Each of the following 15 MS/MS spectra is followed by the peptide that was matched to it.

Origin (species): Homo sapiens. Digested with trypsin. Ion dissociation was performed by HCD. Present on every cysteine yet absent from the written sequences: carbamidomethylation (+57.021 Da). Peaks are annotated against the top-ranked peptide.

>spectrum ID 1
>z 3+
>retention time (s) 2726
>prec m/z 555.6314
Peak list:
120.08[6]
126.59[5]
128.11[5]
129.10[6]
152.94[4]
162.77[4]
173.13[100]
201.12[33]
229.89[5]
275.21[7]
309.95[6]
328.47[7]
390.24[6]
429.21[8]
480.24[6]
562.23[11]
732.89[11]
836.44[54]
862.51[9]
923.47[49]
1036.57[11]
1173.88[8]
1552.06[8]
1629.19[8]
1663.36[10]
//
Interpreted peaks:
275.21 y2 +KK
390.24 y3 +D
836.44 y7
923.47 y8 +S
732.89 y13++
201.12 b2 +TV
129.10 y1-H2O
173.13 a2
429.21 internal-LSNN
562.23 internal-PFAMD
120.08 imm. F
Proposed sequence: TVLSNNLSPFAMDKK
ID confidence: 90%
Other possibilities: nothing close
Theoretical neutral mass: 1663.8603 Da
Measured neutral mass: 1663.872 Da
Order not shown by the fragments: T1-V2, L3-L7, P9-M12

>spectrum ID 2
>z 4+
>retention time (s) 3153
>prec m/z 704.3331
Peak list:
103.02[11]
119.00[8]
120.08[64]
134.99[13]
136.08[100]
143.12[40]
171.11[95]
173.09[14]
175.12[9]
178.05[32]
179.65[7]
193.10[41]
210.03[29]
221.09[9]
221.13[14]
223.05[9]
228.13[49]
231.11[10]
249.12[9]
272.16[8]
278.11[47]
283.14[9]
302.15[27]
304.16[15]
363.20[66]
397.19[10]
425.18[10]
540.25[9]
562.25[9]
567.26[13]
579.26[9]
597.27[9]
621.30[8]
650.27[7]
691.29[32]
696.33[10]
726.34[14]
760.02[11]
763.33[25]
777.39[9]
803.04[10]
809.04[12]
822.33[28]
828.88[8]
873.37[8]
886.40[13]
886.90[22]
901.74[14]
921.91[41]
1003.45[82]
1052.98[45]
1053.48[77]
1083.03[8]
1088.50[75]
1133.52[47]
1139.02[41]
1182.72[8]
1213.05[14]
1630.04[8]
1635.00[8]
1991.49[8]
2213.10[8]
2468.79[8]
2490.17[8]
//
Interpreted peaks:
175.12 y1 +R
304.16 y2 +E
562.25 y4 +EE
691.29 y5 +E
822.33 y6 +M
1133.52 y9 +PTL
567.26 y9++
828.88 y13++
886.40 y14++ +D
921.91 y15++ +A
1003.45 y16++ +Y
1052.98 y17++ +V
1088.50 y18++ +A
1139.02 y19++ +T
171.11 b2 +LG
228.13 b3 +G
621.30 b6-H2O
143.12 a2
173.09 internal-TA
193.10 internal-GY-CO
221.09 internal-GY
221.13 internal-FT-CO
231.11 internal-FT-H2O
249.12 internal-FT
272.16 internal-TAV
278.11 internal-GGY
425.18 internal-GGYF
120.08 imm. F
136.08 imm. Y
886.90 y14++ 13C
1053.48 y17++ 13C
Proposed sequence: LGGYFTAVYADEHEKPTLMEEEER
ID confidence: 99%
Other possibilities: nothing close
Theoretical neutral mass: 2813.2854 Da
Measured neutral mass: 2813.303 Da
Order not shown by the fragments: L1-G2, Y4-F5, E12-K15, P16-L18

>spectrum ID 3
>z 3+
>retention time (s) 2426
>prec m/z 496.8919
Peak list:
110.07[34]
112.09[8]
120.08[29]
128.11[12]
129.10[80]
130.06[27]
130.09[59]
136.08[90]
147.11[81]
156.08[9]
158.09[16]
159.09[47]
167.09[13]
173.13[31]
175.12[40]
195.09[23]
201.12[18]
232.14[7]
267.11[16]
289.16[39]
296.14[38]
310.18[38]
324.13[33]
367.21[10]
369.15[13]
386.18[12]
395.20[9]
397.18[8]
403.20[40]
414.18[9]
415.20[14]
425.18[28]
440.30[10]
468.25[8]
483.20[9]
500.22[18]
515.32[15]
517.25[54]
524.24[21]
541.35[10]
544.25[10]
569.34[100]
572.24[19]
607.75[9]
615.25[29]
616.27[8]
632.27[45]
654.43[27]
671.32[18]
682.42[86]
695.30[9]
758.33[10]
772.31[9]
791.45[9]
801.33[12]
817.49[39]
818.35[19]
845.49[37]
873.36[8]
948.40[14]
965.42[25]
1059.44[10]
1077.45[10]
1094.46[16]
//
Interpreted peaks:
175.12 y1 +R
232.14 y2 +G
289.16 y3 +G
403.20 y4 +N
517.25 y5 +N
632.27 y6 +D
818.35 y7 +W
965.42 y8 +F
1094.46 y9 +E
616.27 y10++ +H
695.30 y12++ +TG
201.12 b2 +VT
395.20 b4 +GH
524.24 b5 +E
671.32 b6 +F
158.09 y1-NH3
386.18 y4-NH3
500.22 y5-NH3
615.25 y6-NH3
801.33 y7-NH3
948.40 y8-NH3
607.75 y10-NH3++
173.13 a2
367.21 a4
296.14 internal-TGH
324.13 internal-GHE
414.18 internal-HEF
425.18 internal-TGHE
110.07 imm. H
112.09 imm. R-NH3
120.08 imm. F
159.09 imm. W
Proposed sequence: VTGHEFWDNNGGR
ID confidence: 99%
Other possibilities: nothing close
Theoretical neutral mass: 1487.6542 Da
Measured neutral mass: 1487.654 Da
Order not shown by the fragments: none

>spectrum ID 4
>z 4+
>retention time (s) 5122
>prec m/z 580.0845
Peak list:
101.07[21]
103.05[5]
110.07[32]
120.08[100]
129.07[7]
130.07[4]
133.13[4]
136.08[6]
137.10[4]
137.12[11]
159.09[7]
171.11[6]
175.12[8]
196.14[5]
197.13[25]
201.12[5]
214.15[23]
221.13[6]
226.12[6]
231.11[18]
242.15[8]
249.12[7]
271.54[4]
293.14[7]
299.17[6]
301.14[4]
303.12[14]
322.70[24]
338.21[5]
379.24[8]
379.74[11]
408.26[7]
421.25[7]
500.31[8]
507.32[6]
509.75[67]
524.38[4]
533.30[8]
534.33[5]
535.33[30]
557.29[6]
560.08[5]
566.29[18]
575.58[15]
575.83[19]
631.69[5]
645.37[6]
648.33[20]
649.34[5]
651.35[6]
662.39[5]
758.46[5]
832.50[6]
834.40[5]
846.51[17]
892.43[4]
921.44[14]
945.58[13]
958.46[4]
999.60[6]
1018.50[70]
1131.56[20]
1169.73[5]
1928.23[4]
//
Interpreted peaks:
175.12 y1 +R
533.30 y4 +KTE
648.33 y5 +D
834.40 y6 +W
921.44 y7 +S
1018.50 y8 +P
509.75 y8++
1131.56 y9 +L
566.29 y9++
651.35 y11++ +AV
242.15 b2 +QI
662.39 b6
557.29 y9-H2O++
338.21 b3-NH3
408.26 b4-H2O
507.32 b5-H2O
645.37 b6-NH3
322.70 b6-H2O++
758.46 b7-NH3
379.24 b7-H2O++
999.60 b9-NH3
535.33 b10-H2O++
101.07 a1
214.15 a2
575.58 prec-H2O++++
575.83 prec-NH3++++
171.11 internal-AV
299.17 internal-QAV
421.25 internal-LAVH
110.07 imm. H
159.09 imm. W
Proposed sequence: QILAVHLLQAVLPSWDKTER
ID confidence: 99%
Other possibilities: nothing close
Theoretical neutral mass: 2316.2954 Da
Measured neutral mass: 2316.309 Da
Order not shown by the fragments: Q1-I2, L3-H6, L7-Q9, A10-V11, K17-E19

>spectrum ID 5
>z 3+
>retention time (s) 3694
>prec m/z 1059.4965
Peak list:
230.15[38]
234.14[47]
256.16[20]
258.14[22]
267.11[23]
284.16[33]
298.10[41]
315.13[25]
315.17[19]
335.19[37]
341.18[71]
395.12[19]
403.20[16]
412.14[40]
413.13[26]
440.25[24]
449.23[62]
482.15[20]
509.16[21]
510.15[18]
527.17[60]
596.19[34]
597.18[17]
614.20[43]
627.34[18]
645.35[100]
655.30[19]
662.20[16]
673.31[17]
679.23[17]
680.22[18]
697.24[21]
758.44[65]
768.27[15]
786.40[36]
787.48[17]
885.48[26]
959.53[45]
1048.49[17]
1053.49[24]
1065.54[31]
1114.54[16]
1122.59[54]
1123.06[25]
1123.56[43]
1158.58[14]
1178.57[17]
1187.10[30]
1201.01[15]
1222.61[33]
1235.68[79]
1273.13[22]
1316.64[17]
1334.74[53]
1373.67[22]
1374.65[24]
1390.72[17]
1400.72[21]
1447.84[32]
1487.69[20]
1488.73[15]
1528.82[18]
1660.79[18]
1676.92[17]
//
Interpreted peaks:
234.14 y2 +SK
335.19 y3 +T
449.23 y4 +N
645.35 y6 +PV
758.44 y7 +L
1400.72 y12
1528.82 y13 +K
1065.54 y18++
1123.06 y19++ +D
1187.10 y20++ +Q
1222.61 y21++ +A
1273.13 y22++ +T
1316.64 y23++ +S
1373.67 y24++ +N
315.13 b3 +QGE
627.34 y6-H2O
1114.54 y19-NH3++
1178.57 y20-NH3++
298.10 b3-NH3
412.14 b4-H2O
413.13 b4-NH3
527.17 b5-NH3
614.20 b6-NH3
1201.01 b21-NH3++
1053.49 prec-NH3+++
230.15 internal-EK-CO
258.14 internal-EK
315.17 internal-VNT
1123.56 y19++ 13C
Proposed sequence: QGEDNSTAQDTEELEKEIREDLPVNTSK as its M+1 isotope
ID confidence: 90%
Other possibilities: nothing close
Theoretical neutral mass: 3174.4800 Da
Measured neutral mass: 3175.468 Da (M+1 peak)
Order not shown by the fragments: Q1-E3, T11-E15, E17-D21, P23-V24, S27-K28

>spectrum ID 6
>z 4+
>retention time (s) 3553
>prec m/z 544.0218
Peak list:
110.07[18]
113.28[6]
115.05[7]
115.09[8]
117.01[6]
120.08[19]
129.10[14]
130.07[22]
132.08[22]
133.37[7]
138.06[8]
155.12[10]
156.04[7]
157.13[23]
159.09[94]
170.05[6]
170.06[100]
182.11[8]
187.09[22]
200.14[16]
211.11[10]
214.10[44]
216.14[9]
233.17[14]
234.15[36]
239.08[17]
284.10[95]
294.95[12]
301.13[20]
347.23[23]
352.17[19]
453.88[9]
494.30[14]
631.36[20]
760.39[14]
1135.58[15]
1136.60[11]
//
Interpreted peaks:
234.15 y2 +SK
347.23 y3 +L
494.30 y4 +F
631.36 y5 +H
760.39 y6 +E
1135.58 y9 +DFI
301.13 b2 +WN
129.10 y1-H2O
216.14 y2-H2O
284.10 b2-NH3
110.07 imm. H
120.08 imm. F
159.09 imm. W
Proposed sequence: WNLAAM(+15.99)TPHDFIEHFLSK
ID confidence: 90%
Other possibilities: nothing close
Theoretical neutral mass: 2172.0462 Da
Measured neutral mass: 2172.058 Da
Order not shown by the fragments: W1-N2, L3-H9, D10-I12, S17-K18

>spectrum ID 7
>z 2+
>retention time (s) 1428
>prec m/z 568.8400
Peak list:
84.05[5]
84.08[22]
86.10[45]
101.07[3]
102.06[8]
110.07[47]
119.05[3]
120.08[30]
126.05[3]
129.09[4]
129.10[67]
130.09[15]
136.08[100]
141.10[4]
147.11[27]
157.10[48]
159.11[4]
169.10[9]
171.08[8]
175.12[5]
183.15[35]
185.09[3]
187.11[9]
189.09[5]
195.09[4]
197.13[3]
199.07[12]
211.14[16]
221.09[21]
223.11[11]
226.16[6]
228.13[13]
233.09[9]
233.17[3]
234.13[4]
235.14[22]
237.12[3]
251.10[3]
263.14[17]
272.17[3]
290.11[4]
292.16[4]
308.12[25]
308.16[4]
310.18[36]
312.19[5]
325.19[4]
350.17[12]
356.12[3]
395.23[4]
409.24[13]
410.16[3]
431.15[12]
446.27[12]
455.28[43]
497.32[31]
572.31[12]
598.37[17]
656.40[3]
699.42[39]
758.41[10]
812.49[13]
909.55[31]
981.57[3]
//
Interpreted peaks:
175.12 y1 +R
272.17 y2 +P
497.32 y4 +PK
598.37 y5 +T
699.42 y6 +T
909.55 y8 +PL
455.28 y8++
157.10 b1 +(+43.01)-L
228.13 b2 +A
325.19 b3 +P
446.27 y8-H2O++
129.10 a1
312.19 internal-PLT
84.08 imm. K-NH3
86.10 imm. L/I
Proposed sequence: (+43.01)-LAPLTTPKPR
ID confidence: 90%
Other possibilities: nothing close
Theoretical neutral mass: 1135.6713 Da
Measured neutral mass: 1135.665 Da
Order not shown by the fragments: P7-K8

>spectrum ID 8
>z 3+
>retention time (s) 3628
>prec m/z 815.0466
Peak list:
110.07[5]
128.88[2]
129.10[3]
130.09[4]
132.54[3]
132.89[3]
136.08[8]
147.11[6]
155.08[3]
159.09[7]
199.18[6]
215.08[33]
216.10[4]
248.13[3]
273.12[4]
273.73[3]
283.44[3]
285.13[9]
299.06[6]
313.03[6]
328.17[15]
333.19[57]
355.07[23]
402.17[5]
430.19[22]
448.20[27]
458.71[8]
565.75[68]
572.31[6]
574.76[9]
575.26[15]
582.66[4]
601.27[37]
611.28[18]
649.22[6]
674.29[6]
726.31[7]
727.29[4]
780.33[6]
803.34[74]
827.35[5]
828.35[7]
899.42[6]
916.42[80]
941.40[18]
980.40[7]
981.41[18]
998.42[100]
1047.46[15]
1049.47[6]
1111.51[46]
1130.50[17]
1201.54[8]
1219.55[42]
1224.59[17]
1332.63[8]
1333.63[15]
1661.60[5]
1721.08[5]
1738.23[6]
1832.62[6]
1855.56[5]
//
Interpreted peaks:
147.11 y1 +K
333.19 y2 +W
611.28 y4 +YD
726.31 y5 +D
827.35 y6 +T
941.40 y7 +N
998.42 y8 +G
1111.51 y9 +I
1224.59 y10 +I
285.13 b2 +HF
448.20 b3 +Y
674.29 b5 +PE
803.34 b6 +E
402.17 b6++
916.42 b7 +L
458.71 b7++
1047.46 b8 +M
574.76 b9++ +T
1219.55 b10 +A
1332.63 b11 +I
129.10 y1-H2O
130.09 y1-NH3
216.10 y3-NH3++
981.41 y8-NH3
430.19 b3-H2O
1130.50 b9-H2O
565.75 b9-H2O++
1201.54 b10-H2O
601.27 b10-H2O++
273.12 internal-GNT
110.07 imm. H
136.08 imm. Y
159.09 imm. W
Proposed sequence: HFYPEELMTAIIGNTDYDWK
ID confidence: 99%
Other possibilities: nothing close
Theoretical neutral mass: 2442.1202 Da
Measured neutral mass: 2442.118 Da
Order not shown by the fragments: H1-F2, P4-E5, Y17-D18

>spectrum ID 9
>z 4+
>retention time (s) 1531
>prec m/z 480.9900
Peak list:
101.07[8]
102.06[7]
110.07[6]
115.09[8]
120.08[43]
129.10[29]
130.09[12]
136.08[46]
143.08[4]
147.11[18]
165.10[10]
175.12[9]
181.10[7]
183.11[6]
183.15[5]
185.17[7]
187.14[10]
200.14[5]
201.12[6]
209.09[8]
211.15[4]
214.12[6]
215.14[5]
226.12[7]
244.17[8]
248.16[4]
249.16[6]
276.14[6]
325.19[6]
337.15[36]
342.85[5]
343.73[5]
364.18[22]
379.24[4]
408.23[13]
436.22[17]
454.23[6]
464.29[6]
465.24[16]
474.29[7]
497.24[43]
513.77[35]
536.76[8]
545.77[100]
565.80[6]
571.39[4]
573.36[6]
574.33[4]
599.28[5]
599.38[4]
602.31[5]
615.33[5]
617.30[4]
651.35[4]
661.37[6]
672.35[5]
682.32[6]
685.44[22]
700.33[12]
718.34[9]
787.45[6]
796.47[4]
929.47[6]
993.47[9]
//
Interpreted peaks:
147.11 y1 +K
248.16 y2 +T
993.47 y8
497.24 y8++
545.77 y9++ +P
364.18 y9+++
602.31 y10++ +L
454.23 b4
617.30 b5 +Y
718.34 b6 +T
129.10 y1-H2O
130.09 y1-NH3
929.47 y8-CH4SO
465.24 y8-CH4SO++
513.77 y9-CH4SO++
536.76 y9-H2O++
209.09 b2-H2O
337.15 b3-H2O
436.22 b4-H2O
599.28 b5-H2O
700.33 b6-H2O
102.06 a1
183.15 internal-LP-CO
187.14 internal-TL-CO
211.15 internal-LP
215.14 internal-TL
226.12 internal-PQ
325.19 internal-PQV
101.07 imm. Q
136.08 imm. Y
Proposed sequence: EPQVYTLPPSREEM(+15.99)TK
ID confidence: 90%
Other possibilities: nothing close
Theoretical neutral mass: 1919.9299 Da
Measured neutral mass: 1919.931 Da
Order not shown by the fragments: E1-V4, P9-M14

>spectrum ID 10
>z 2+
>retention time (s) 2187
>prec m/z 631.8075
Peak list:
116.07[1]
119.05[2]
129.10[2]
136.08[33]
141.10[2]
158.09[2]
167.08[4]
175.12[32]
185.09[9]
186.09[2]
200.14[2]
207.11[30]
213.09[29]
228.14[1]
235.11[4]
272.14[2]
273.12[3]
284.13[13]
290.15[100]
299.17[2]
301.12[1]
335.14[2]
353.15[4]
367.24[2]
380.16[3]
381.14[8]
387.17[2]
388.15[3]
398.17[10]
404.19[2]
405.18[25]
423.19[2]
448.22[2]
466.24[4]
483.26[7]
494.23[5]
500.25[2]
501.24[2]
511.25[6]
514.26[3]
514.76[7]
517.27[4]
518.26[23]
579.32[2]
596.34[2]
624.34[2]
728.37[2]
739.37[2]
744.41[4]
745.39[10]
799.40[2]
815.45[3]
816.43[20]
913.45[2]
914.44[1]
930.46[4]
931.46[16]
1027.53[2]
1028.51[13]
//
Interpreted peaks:
175.12 y1 +R
290.15 y2 +D
405.18 y3 +N(+0.98)
518.26 y4 +L
745.39 y6 +NL
816.43 y7 +A
931.46 y8 +D
466.24 y8++
1028.51 y9 +P
514.76 y9++
235.11 b2 +AY
158.09 y1-NH3
272.14 y2-H2O
273.12 y2-NH3
387.17 y3-H2O
388.15 y3-NH3
500.25 y4-H2O
501.24 y4-NH3
728.37 y6-NH3
799.40 y7-NH3
913.45 y8-H2O
914.44 y8-NH3
207.11 a2
185.09 internal-PD-CO
186.09 internal-AN
200.14 internal-NL-CO
213.09 internal-PD
228.14 internal-NL
284.13 internal-PDA
299.17 internal-ANL
301.12 internal-DAN
398.17 internal-PDAN
511.25 internal-PDANL
624.34 internal-PDANLL
136.08 imm. Y
Proposed sequence: AYPDANLLN(+0.98)DR
ID confidence: 99%
Other possibilities: nothing close
Theoretical neutral mass: 1261.5939 Da
Measured neutral mass: 1261.600 Da
Order not shown by the fragments: A1-Y2, N6-L7

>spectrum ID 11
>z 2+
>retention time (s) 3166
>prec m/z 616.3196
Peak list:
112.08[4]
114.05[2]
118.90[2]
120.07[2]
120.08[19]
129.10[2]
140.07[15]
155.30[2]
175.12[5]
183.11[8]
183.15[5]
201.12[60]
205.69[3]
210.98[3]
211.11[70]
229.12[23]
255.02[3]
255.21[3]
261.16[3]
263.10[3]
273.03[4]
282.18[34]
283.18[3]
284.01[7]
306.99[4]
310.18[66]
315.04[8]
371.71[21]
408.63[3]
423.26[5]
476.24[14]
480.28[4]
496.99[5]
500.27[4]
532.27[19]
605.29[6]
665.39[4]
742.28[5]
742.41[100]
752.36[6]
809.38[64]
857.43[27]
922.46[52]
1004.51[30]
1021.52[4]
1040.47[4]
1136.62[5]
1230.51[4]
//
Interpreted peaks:
261.16 y2 +NK
476.24 y5 +GSA
605.29 y6 +E
752.36 y7 +F
809.38 y8 +G
922.46 y9 +L
1021.52 y10 +V
140.07 b1 +(+42.01)-P
211.11 b2 +A
310.18 b3 +V
423.26 b4 +L
480.28 b5 +G
129.10 y1-H2O
1004.51 y10-NH3
112.08 a1
183.11 a2
282.18 a3
120.08 imm. F
Proposed sequence: (+42.01)-PAVLGFEGSANK
ID confidence: 99%
Other possibilities: nothing close
Theoretical neutral mass: 1230.6245 Da
Measured neutral mass: 1230.625 Da
Order not shown by the fragments: G8-A10, N11-K12

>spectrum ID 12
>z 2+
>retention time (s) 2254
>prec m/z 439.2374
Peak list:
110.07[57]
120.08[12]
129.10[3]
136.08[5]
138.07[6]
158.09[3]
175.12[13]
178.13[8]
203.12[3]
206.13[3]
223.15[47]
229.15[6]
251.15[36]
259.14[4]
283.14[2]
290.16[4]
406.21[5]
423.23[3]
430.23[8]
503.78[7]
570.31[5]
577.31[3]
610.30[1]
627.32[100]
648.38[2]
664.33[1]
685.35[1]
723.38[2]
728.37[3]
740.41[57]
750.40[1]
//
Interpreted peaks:
175.12 y1 +R
423.23 y3 +FT
570.31 y4 +F
627.32 y5 +G
740.41 y6 +L
251.15 b2 +HL
158.09 y1-NH3
259.14 y2-NH3
406.21 y3-NH3
610.30 y5-NH3
723.38 y6-NH3
290.16 b3-H2O
685.35 b6-H2O
223.15 a2
430.23 prec-H2O++
110.07 imm. H
120.08 imm. F
Proposed sequence: HLGFFTR
ID confidence: 99%
Other possibilities: nothing close
Theoretical neutral mass: 876.4606 Da
Measured neutral mass: 876.460 Da
Order not shown by the fragments: F5-T6

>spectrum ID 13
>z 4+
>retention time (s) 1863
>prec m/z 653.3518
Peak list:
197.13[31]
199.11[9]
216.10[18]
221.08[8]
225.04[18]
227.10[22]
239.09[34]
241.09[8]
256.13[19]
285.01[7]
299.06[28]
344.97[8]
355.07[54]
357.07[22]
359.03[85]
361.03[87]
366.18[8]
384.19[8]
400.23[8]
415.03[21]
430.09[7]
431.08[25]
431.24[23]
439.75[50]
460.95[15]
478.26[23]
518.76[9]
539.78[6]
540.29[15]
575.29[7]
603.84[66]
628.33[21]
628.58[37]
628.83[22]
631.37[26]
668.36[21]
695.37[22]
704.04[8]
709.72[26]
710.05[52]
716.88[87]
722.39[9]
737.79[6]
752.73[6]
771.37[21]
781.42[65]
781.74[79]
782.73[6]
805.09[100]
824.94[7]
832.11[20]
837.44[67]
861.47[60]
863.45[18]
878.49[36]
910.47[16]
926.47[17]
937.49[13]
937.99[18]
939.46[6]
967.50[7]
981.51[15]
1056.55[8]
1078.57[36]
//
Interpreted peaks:
400.23 y3 +PQR
878.49 y7
439.75 y7++
603.84 y10++ +SQI
668.36 y11++ +E
716.88 y12++ +P
478.26 y12+++
937.49 y16++
709.72 y18+++ +PR
781.42 y20+++ +SQ
805.09 y21+++ +A
837.44 y22+++ +P
628.33 y22++++
197.13 b2 +VP
861.47 y7-NH3
431.24 y7-NH3++
628.83 b12-H2O++
199.11 internal-PE-CO
216.10 internal-SQ
227.10 internal-PE
256.13 internal-PAS
384.19 internal-PASQ
628.58 y22++++ 13C
710.05 y18+++ 13C
937.99 y16++ 13C
Proposed sequence: VPASQPRPESKPESQIPPQRPQR as its M+1 isotope
ID confidence: 90%
Other possibilities: nothing close
Theoretical neutral mass: 2608.3834 Da
Measured neutral mass: 2609.378 Da (M+1 peak)
Order not shown by the fragments: S4-Q5, P6-R7, P8-K11, S14-I16, P17-R20, P21-R23

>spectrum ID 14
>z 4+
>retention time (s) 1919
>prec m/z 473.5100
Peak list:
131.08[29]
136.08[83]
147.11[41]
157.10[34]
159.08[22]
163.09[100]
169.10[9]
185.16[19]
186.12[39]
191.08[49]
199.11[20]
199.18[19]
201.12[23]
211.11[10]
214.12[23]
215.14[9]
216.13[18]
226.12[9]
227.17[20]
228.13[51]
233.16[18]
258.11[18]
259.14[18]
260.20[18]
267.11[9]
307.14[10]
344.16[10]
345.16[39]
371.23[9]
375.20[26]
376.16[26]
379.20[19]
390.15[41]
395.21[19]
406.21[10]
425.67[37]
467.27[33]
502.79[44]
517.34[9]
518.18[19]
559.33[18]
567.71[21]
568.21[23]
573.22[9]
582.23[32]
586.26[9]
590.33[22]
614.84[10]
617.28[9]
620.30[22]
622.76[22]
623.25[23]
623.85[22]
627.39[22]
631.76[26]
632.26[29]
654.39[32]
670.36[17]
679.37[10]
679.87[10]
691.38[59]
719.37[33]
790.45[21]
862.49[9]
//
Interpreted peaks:
147.11 y1 +K
260.20 y2 +L
517.34 y4 +EK
654.39 y5 +H
862.49 y7 +AH
467.27 y8++ +A
502.79 y9++ +A
559.33 y10++ +L
623.85 y11++ +E
191.08 b1 +(+43.01)-F
614.84 y11-H2O++
679.37 y12-NH3++
163.09 a1
214.12 internal-AAA
371.23 internal-EKL
395.21 internal-HEK
679.87 y12-NH3++ 13C
Proposed sequence: (+43.01)-FLNVQELAAAHHEKLK
ID confidence: 99%
Other possibilities: nothing close
Theoretical neutral mass: 1890.0112 Da
Measured neutral mass: 1890.011 Da
Order not shown by the fragments: L2-Q5, A10-H11, E13-K14

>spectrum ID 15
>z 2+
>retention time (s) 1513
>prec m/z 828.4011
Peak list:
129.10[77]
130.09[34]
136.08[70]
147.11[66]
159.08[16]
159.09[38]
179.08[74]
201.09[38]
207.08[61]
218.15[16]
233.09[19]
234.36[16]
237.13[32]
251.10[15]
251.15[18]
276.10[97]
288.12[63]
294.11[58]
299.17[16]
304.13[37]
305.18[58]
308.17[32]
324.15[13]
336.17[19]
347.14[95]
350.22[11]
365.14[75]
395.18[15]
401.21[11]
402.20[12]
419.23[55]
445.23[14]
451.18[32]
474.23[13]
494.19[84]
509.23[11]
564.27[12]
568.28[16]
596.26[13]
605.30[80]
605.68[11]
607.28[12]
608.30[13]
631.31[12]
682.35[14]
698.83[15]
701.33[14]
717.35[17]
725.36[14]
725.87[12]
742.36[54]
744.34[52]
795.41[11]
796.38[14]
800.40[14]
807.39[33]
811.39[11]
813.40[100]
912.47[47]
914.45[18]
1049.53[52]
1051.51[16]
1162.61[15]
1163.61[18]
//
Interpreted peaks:
147.11 y1 +K
218.15 y2 +A
305.18 y3 +S
419.23 y4 +N
605.30 y5 +W
742.36 y6 +H
813.40 y7 +A
912.47 y8 +V
1049.53 y9 +H
1162.61 y10 +L
725.36 y13++ +SAE
207.08 b1 +(+43.01)-Y
294.11 b2 +S
365.14 b3 +A
494.19 b4 +E
607.28 b5 +L
744.34 b6 +H
914.45 b8 +VA
1051.51 b9 +H
129.10 y1-H2O
130.09 y1-NH3
401.21 y4-H2O
402.20 y4-NH3
796.38 y7-NH3
276.10 b2-H2O
347.14 b3-H2O
179.08 a1
159.08 internal-SA
201.09 internal-AE
237.13 internal-HV
251.15 internal-LH
288.12 internal-SAE
308.17 internal-HVA
324.15 internal-HW
350.22 internal-LHV
395.18 internal-AHW
445.23 internal-HVAH
136.08 imm. Y
159.09 imm. W
1163.61 y10 13C
Proposed sequence: (+43.01)-YSAELHVAHWNSAK
ID confidence: 99%
Other possibilities: nothing close
Theoretical neutral mass: 1654.7852 Da
Measured neutral mass: 1654.788 Da
Order not shown by the fragments: none